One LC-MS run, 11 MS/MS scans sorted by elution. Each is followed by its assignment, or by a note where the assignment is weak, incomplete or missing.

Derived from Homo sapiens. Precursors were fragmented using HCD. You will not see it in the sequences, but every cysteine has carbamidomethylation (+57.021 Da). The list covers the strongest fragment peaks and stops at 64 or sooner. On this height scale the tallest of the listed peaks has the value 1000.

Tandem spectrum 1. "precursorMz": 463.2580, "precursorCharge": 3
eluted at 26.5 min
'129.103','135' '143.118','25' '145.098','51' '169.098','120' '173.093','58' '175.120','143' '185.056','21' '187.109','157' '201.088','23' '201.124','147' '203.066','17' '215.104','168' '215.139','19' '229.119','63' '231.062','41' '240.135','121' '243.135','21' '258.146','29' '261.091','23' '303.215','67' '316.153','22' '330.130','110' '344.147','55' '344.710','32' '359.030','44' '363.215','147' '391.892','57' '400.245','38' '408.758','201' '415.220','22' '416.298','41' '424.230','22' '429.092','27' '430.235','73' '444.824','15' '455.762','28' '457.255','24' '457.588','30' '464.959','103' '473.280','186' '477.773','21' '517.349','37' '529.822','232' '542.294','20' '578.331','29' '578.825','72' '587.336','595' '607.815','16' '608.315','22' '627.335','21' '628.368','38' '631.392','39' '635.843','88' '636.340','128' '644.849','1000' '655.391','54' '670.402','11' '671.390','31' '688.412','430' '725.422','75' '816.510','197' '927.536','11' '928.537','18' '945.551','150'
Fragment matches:
175.12  y1
303.22  y2
416.30  y3
517.35  y4
631.39  y5
688.41  y6
344.71  y6 2+
816.51  y7
408.76  y7 2+
945.55  y8
473.28  y8 2+
529.82  y9 2+
587.34  y10 2+
391.89  y10 3+
644.85  y11 2+
430.24  y11 3+
215.10  b2
330.13  b3
670.40  y6-H2O
671.39  y6-NH3
400.25  y7-NH3 2+
927.54  y8-H2O
578.33  y10-H2O 2+
578.83  y10-NH3 2+
635.84  y11-H2O 2+
636.34  y11-NH3 2+
187.11  a2
457.26  prec-H2O 3+
201.12  internal DI-CO
203.07  internal DD-CO
215.14  internal TI
229.12  internal DI
231.06  internal DD
240.14  internal EK-H2O
243.14  internal IE
258.15  internal EK
344.15  internal DDI
457.59  prec-H2O 3+ iso1
Sequence: VDDIEKGNTIKR
Estimated confidence: 99%
Molecular formula: C58H102N18O21
Calculated mass: 1386.7467 Da
Mass error: +3.9 ppm
Explained intensity: 81%

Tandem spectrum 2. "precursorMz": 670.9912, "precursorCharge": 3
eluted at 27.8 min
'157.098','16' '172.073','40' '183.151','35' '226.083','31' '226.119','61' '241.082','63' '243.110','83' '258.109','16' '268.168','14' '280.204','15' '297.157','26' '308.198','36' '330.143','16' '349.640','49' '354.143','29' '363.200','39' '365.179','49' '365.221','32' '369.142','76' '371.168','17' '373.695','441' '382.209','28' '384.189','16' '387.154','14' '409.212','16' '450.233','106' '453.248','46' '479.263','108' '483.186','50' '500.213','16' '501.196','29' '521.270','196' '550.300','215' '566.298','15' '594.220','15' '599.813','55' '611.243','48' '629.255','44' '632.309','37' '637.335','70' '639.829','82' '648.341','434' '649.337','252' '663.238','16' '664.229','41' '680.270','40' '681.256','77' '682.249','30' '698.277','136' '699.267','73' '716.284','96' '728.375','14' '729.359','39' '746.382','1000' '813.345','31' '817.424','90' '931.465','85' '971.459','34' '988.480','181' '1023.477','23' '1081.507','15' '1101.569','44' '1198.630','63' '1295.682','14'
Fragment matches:
363.20  y3
450.23  y4
521.27  y5
649.34  y6
746.38  y7
373.70  y7 2+
817.42  y8
409.21  y8 2+
931.47  y9
988.48  y10
1101.57  y11
1198.63  y12
599.81  y12 2+
1295.68  y13
648.34  y13 2+
258.11  b2
387.15  b3
501.20  b4
629.26  b5
716.28  b6
813.35  b7
1023.48  b9
632.31  y6-NH3
728.38  y7-H2O
729.36  y7-NH3
365.18  y7-NH3 2+
971.46  y10-NH3
639.83  y13-NH3 2+
241.08  b2-NH3
369.14  b3-H2O
483.19  b4-H2O
611.24  b5-H2O
698.28  b6-H2O
699.27  b6-NH3
172.07  internal GN
226.12  internal PQ
243.11  internal NQ
268.17  internal PLG
297.16  internal APQ
308.20  internal PPL
330.14  internal NQS
365.22  internal PPLG
382.21  internal PLGN
384.19  internal PQAS
453.25  internal PLGNA
479.26  internal PPLGN
550.30  internal PPLGNA
Sequence: QEQ(+0.98)NQSPPLGNAPQASTSR
Estimated confidence: 45%
Other candidates: Q(+0.98)EQNQSPPLGNAPQASTSR [35%]; QEQN(+0.98)QSPPLGNAPQASTSR [10%]; QEQNQ(+0.98)SPPLGNAPQASTSR [5%]
The peaks do not settle the modification site.

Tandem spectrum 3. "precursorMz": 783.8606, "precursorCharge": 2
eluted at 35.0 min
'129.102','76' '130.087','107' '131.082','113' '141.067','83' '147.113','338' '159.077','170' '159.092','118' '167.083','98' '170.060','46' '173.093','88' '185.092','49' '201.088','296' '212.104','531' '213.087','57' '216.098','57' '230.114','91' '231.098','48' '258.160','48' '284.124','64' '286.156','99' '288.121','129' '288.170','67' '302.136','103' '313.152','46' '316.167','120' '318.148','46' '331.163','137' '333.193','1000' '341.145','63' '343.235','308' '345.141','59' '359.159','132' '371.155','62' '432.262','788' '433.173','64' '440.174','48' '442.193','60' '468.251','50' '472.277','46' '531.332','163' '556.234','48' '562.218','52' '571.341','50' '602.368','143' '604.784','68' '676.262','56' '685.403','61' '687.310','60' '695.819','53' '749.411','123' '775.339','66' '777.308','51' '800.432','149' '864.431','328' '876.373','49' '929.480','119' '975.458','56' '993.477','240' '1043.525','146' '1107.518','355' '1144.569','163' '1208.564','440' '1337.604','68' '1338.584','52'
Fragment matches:
147.11  y1
333.19  y2
432.26  y3
531.33  y4
602.37  y5
749.41  y6
864.43  y7
993.48  y8
1107.52  y9
1208.56  y10
604.78  y10 2+
1337.60  y11
159.08  b2
230.11  b3
359.16  b4
129.10  y1-H2O
130.09  y1-NH3
316.17  y2-NH3
685.40  y6-CH4SO
800.43  y7-CH4SO
929.48  y8-CH4SO
975.46  y8-H2O
1043.53  y9-CH4SO
1144.57  y10-CH4SO
695.82  y12-H2O 2+
141.07  b2-H2O
212.10  b3-H2O
341.15  b4-H2O
442.19  b5-H2O
556.23  b6-H2O
131.08  a2
331.16  a4
173.09  internal AE-CO
201.09  internal AE
213.09  internal ET-H2O
216.10  internal TN
231.10  internal ET
258.16  internal VW-CO
284.12  internal AET-H2O
286.16  internal VW
288.12  internal SAE
302.14  internal AET
318.15  internal M(+15.99)AV
345.14  internal ETN
159.09  Imm-W
Sequence: ASAETNEDM(+15.99)AVVWK
Estimated confidence: 99%
Molecular formula: C66H103N17O25S
Calculated mass: 1565.7032 Da
Mass error: +2.2 ppm
Explained intensity: 85%

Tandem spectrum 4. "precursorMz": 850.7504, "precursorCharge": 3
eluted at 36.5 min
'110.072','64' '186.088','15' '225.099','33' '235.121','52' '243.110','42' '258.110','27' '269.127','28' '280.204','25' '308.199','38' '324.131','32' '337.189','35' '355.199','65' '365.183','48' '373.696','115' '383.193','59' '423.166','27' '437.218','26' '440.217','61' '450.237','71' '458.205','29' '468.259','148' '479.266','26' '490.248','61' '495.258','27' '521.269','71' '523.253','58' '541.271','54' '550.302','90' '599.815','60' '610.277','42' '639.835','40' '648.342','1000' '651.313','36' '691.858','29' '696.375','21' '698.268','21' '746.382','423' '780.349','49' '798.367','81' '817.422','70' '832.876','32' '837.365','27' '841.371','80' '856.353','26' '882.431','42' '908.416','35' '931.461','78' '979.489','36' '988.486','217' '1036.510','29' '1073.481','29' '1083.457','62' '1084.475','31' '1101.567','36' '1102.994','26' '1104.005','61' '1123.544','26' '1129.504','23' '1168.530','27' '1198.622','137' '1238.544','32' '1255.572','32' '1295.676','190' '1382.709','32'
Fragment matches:
521.27  b9 2+
110.07  Imm-H
Sequence: YTGHQ(+0.98)RSLPQSPDQRETQQHR
Estimated confidence: 15%
Other candidates: YTGHQRSLPQSPDQ(+0.98)RETQQHR [10%]; YTGHQRSLPQSPDQRETQ(+0.98)QHR [10%]; YTGHQRSLPQSPDQRETQQ(+0.98)HR [10%]
The peaks do not settle the modification site.

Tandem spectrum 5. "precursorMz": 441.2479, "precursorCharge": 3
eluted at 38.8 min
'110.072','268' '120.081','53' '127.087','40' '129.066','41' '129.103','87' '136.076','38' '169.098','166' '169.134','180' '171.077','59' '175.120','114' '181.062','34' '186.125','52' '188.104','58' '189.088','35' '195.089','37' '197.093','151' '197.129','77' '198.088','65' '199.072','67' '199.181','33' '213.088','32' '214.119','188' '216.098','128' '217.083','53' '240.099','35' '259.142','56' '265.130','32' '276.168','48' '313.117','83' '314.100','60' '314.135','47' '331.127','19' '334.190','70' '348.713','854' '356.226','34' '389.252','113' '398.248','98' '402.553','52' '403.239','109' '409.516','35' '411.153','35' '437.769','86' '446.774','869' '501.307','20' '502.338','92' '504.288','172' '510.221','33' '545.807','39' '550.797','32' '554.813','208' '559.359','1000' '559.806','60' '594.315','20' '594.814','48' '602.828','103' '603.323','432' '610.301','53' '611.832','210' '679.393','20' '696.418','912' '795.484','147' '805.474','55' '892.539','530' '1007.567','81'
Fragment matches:
175.12  y1
276.17  y2
389.25  y3
502.34  y4
559.36  y5
696.42  y6
348.71  y6 2+
795.48  y7
398.25  y7 2+
892.54  y8
446.77  y8 2+
1007.57  y9
504.29  y9 2+
554.81  y10 2+
611.83  y11 2+
214.12  b2
259.14  y2-NH3
679.39  y6-NH3
437.77  y8-H2O 2+
545.81  y10-H2O 2+
602.83  y11-H2O 2+
603.32  y11-NH3 2+
197.09  b2-NH3
510.22  b5-NH3
186.13  a2
169.13  internal PV-CO
188.10  internal NT-CO
189.09  internal TD-CO
195.09  internal HG
197.13  internal PV
198.09  internal NT-H2O
199.07  internal TD-H2O
213.09  internal DP
216.10  internal NT
217.08  internal TD
313.12  internal NTD-H2O
314.14  internal TDP
331.13  internal NTD
334.19  internal PVH
110.07  Imm-H
Sequence: VNTDPVHGLLTR
Estimated confidence: 99%
Molecular formula: C57H96N18O18
Calculated mass: 1320.7150 Da
Mass error: +5.2 ppm
Explained intensity: 86%

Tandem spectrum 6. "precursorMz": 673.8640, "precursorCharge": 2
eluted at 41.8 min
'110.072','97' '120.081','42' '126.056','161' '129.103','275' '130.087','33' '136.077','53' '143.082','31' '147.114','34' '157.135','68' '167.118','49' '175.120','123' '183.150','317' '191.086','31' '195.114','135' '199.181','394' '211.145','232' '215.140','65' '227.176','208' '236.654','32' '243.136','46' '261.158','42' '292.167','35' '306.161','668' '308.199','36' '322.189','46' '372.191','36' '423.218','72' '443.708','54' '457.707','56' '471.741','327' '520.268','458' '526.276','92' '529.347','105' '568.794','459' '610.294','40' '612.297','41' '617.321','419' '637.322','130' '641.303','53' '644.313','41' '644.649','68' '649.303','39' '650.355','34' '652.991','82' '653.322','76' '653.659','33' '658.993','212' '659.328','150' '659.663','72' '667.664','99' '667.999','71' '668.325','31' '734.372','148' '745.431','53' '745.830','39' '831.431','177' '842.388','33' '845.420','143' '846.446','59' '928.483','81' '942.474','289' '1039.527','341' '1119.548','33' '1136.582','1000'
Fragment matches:
175.12  y1
306.16  y2
649.30  y5
845.42  y7
423.22  y7 2+
942.47  y8
471.74  y8 2+
1039.53  y9
520.27  y9 2+
1136.58  y10
568.79  y10 2+
617.32  y11 2+
211.15  b2
308.20  b3
1119.55  y10-NH3
183.15  a2
167.12  internal PP-CO
195.11  internal PP
292.17  internal PPP
637.32  internal PPVEVD
Sequence: IPPPPPVEVDMR
Estimated confidence: 99%
Molecular formula: C61H99N15O17S
Calculated mass: 1345.7064 Da
Mass error: +5.2 ppm
Explained intensity: 59%

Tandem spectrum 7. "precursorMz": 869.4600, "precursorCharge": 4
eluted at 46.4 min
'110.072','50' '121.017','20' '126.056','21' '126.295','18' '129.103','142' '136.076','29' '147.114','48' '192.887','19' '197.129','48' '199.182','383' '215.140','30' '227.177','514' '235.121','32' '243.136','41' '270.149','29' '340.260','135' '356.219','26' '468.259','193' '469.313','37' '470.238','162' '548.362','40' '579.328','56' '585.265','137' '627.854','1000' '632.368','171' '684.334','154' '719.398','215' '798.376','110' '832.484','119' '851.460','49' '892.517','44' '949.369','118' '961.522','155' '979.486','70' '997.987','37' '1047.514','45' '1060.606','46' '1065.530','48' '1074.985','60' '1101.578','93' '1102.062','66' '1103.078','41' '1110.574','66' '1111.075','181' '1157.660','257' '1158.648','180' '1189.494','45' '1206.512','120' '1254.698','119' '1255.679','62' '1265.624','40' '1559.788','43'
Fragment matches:
147.11  y1
632.37  y6
719.40  y7
832.48  y8
961.52  y9
1060.61  y10
1157.66  y11
579.33  y11 2+
1254.70  y12
627.85  y12 2+
227.18  b2
340.26  b3
1111.08  b22 2+
129.10  y1-H2O
1103.08  y22-NH3 2+
1559.79  y31-NH3 2+
1102.06  b22-H2O 2+
199.18  a2
197.13  internal PV
215.14  internal EI-CO
235.12  internal HP
243.14  internal EI
110.07  Imm-H
136.08  Imm-Y
Sequence: LLLSAYSAQ(+0.98)AHPPKEPPASSSSPPVEISPSTSLK
Estimated confidence: 60%
Other candidates: LLLSAYSAQAHPPKEPPASSSSPPVEISPSTSLK selected as M+1 [25%]
Deamidation and a 13C precursor both add about 1 Da.

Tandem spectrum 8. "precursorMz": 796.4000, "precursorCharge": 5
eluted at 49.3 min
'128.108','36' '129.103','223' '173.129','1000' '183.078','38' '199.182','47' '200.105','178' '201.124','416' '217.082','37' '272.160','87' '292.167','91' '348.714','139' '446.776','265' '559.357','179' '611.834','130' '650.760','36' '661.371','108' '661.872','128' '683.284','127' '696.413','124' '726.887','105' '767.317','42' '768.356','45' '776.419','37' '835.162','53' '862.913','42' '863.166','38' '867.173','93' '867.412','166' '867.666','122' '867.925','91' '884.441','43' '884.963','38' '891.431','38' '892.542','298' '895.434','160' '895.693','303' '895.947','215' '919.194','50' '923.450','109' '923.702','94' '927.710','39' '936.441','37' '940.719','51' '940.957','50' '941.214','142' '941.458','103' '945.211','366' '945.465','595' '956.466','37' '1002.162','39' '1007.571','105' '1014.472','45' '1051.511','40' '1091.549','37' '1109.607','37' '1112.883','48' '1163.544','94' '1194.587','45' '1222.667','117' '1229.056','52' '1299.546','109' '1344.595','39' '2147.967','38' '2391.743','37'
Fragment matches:
559.36  y5
696.41  y6
348.71  y6 2+
892.54  y8
446.78  y8 2+
1007.57  y9
1222.67  y11
611.83  y11 2+
661.37  y12 2+
726.89  y13 2+
776.42  y14 2+
884.44  y16 2+
1091.55  y20 2+
956.47  y26 3+
1002.16  y27 3+
1112.88  y30 3+
201.12  b2
272.16  b3
768.36  b14-H2O 2+
940.96  b17-NH3 2+
173.13  a2
200.11  internal AQ
217.08  internal DT
661.87  y12 2+ iso1
941.46  b17-NH3 2+ iso1
Sequence: TVAQLEGQFHQENAKDTQGQTDVMVNTDPVHGLLTR
Estimated confidence: 90%
Molecular formula: C168H269N51O59S
Calculated mass: 3976.9337 Da
Mass error: +7.5 ppm
Explained intensity: 49%

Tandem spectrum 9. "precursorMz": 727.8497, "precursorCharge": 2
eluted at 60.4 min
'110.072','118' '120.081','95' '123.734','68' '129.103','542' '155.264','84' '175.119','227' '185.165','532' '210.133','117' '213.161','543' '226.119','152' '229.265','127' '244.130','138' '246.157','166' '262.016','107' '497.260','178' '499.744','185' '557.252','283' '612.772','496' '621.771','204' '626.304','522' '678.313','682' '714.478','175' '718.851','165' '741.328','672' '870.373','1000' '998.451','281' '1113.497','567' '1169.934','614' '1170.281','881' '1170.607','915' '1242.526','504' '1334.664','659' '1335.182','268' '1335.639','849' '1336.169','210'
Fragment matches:
175.12  y1
246.16  y2
497.26  y4
626.30  y5
741.33  y6
870.37  y7
499.74  y8 2+
1113.50  y9
557.25  y9 2+
621.77  y10 2+
678.31  y11 2+
213.16  b2
612.77  y10-H2O 2+
185.17  a2
718.85  prec-H2O 2+
244.13  internal DK
110.07  Imm-H
Sequence: VLEDKEDEHNAR
Estimated confidence: 99%
Molecular formula: C59H95N19O24
Calculated mass: 1453.6797 Da
Mass error: +3.5 ppm
Explained intensity: 50%

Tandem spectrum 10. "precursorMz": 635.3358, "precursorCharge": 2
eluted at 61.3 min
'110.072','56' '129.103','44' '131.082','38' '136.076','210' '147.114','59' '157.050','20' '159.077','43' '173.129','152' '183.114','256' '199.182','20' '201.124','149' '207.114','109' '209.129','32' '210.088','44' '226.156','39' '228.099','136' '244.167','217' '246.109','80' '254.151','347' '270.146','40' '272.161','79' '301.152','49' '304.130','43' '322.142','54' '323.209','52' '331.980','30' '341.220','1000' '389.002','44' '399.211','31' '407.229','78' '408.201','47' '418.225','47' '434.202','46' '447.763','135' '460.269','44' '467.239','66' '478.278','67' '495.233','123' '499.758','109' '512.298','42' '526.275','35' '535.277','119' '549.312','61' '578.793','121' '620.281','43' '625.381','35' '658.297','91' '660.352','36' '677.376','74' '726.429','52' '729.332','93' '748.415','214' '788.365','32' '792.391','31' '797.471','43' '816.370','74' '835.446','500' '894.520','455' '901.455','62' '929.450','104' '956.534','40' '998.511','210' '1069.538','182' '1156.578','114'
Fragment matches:
147.11  y1
244.17  y2
341.22  y3
478.28  y4
549.31  y5
677.38  y6
748.42  y7
835.45  y8
418.23  y8 2+
998.51  y9
499.76  y9 2+
1069.54  y10
535.28  y10 2+
1156.58  y11
578.79  y11 2+
201.12  b2
272.16  b3
792.39  b8
929.45  b9
129.10  y1-H2O
226.16  y2-H2O
323.21  y3-H2O
460.27  y4-H2O
660.35  y6-NH3
526.28  y10-H2O 2+
183.11  b2-H2O
254.15  b3-H2O
173.13  a2
901.46  a9
304.13  internal SAY-H2O
322.14  internal SAY
408.20  internal AQAH
110.07  Imm-H
136.08  Imm-Y
Sequence: LSAYSAQAHPPK
Estimated confidence: 99%
Molecular formula: C57H88N16O17
Calculated mass: 1268.6513 Da
Mass error: +4.5 ppm
Explained intensity: 69%
Probably mixed in: ASSMPATLLHSR, charge 2, m/z 635.84; its peaks: b2 159.08, b3 246.11, y3 399.21, y4 512.30, y5 625.38, y6 726.43, y7 797.47, y8 894.52

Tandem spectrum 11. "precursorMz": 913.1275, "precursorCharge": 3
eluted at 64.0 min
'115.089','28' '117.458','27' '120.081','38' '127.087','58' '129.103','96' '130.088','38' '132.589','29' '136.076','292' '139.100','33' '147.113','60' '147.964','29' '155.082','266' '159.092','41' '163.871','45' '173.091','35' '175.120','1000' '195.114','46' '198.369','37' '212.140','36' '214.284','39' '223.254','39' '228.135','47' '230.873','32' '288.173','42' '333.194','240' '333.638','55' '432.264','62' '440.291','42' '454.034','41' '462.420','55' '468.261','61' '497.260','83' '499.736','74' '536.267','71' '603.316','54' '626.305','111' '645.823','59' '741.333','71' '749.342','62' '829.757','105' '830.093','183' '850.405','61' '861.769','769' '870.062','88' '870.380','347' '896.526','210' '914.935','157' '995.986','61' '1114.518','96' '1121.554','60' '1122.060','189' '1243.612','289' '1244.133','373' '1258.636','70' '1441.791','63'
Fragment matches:
175.12  y1
497.26  y4
626.31  y5
741.33  y6
870.38  y7
499.74  y8 2+
1121.55  y19 2+
1243.61  y21 2+
861.77  y22 3+
155.08  b2
995.99  y17-NH3 2+
127.09  a2
120.08  Imm-F
Sequence: PGPPFSFQNVLVVLEDKEDEHNAR
Estimated confidence: 90%
Molecular formula: C122H185N33O39
Calculated mass: 2736.3507 Da
Mass error: +3.6 ppm
Explained intensity: 48%